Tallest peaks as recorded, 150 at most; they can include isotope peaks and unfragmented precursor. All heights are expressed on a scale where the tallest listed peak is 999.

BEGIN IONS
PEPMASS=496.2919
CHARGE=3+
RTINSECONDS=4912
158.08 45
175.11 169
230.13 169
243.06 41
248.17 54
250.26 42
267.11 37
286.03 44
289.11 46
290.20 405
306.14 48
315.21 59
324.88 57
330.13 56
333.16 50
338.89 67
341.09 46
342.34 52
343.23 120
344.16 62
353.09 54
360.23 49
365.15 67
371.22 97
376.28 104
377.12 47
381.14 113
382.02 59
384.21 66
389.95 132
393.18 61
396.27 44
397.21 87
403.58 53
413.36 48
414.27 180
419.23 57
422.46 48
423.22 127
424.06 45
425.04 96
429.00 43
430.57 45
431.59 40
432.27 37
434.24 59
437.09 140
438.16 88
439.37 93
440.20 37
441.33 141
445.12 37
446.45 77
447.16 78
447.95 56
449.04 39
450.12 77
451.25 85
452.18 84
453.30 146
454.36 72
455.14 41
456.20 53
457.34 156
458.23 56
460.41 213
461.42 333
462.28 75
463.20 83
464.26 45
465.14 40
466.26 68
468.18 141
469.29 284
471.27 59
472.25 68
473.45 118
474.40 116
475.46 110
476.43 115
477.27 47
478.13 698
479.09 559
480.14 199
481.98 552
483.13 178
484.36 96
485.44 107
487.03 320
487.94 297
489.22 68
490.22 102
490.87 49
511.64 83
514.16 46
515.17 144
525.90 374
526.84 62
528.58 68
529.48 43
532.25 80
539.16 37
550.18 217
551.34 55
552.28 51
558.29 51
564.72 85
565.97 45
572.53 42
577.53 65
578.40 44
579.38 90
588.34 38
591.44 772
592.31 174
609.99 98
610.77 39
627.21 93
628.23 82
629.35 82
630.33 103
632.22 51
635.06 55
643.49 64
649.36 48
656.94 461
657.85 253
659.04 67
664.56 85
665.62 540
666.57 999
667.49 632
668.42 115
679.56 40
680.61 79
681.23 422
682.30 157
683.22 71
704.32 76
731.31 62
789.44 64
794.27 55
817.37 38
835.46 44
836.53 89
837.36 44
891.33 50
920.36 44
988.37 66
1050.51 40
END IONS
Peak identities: 175.11 y1, 306.14 y2, 343.23 b1, 437.09 y3, 460.41 b6-H2O(2+), 469.29 b6(2+), 525.90 b7(2+), 532.25 y4-H2O, 550.18 y4, 551.34 y4 isotope, 579.38 b3-NH3, 591.44 b8(2+), 656.94 b9(2+), 681.23 y5, 682.30 y5 isotope, 794.27 y6, 891.33 y7, 988.37 y8, 1050.51 b7
Top hit: [+229.1629]-LRPPIMIMMR (very strong)
Mods: a TMT 6/10/11-plex tag on the N-terminus
Molecular formula: C63[13C]4H120N17[15N]O13S3
Mass error: -0.7 ppm
Bond coverage: 9 of 9
Protein match: Lanosterol 14-alpha demethylase (CYP51A1, Q16850)
Species: Homo sapiens
Observed mass: 1485.854 Da
Order not shown by the fragments: none

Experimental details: The study's record names Homo sapiens and Bos taurus. Experimental condition: strain: MM.1S; material: cells. Protein cleavage by trypsin. Instrument: Orbitrap Fusion Lumos, CID. Fragment tolerance: 0.5 m/z.